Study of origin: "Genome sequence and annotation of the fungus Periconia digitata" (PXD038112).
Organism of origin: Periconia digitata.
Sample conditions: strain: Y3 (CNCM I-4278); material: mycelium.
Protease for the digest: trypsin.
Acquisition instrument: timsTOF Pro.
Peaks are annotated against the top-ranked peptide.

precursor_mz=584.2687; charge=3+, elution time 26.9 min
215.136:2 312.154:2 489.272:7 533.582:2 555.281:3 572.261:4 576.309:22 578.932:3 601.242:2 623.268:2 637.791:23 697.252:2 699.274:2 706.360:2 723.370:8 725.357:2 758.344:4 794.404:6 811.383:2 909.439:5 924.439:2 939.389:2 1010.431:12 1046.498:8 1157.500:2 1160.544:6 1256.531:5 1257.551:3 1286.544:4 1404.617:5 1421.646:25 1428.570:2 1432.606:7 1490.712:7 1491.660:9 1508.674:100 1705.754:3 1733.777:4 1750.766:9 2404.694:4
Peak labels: 215.136 = a2; 312.154 = b3-H2O; 489.272 = y4; 572.261 = y10-NH3++; 576.309 = y5; 623.268 = b11-NH3++; 637.791 = y11++; 706.360 = y6-NH3; 723.370 = y6; 794.404 = y7; 811.383 = y14++; 909.439 = y8; 939.389 = b8-H2O; 1010.431 = b9-H2O; 1046.498 = y9; 1157.500 = b10-H2O; 1160.544 = y10; 1257.551 = y11-NH3; 1404.617 = y12-NH3; 1421.646 = y12; 1491.660 = y13-NH3; 1508.674 = y13
Ranked matches: {"ELSFNNHDAFSNLSR": "very strong"}
Modifications: none | Monoisotopic mass: 1749.8071 Da | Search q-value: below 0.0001 | Observed mass: 1749.784 Da | Order not fixed by the main ion series: N12-R15